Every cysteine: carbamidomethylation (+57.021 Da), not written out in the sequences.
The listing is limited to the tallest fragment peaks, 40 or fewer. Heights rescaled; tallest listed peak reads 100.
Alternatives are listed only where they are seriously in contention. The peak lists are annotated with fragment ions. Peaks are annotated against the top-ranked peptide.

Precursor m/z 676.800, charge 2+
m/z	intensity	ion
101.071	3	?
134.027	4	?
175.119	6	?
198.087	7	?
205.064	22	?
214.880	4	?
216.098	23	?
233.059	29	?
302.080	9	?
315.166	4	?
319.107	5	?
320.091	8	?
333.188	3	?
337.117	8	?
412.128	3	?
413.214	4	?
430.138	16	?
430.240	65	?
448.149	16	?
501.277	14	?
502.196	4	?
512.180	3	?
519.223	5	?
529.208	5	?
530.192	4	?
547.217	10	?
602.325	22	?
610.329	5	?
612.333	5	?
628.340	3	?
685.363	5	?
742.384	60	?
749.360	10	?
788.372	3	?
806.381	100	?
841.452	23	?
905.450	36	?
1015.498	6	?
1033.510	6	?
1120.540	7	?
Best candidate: unassigned

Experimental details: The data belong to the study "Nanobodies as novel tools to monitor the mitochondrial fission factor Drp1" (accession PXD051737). The biological material was derived from Homo sapiens. Experimental condition: strain: U2OS; material: cell lysate pull-down (bound fraction); extract: nanotrap immunoprecipitation. Protein digestion was performed with trypsin. Instrument for these spectra: Q Exactive HF. Fragment m/z values are singly charged equivalents where a charge could be assigned, and as recorded otherwise.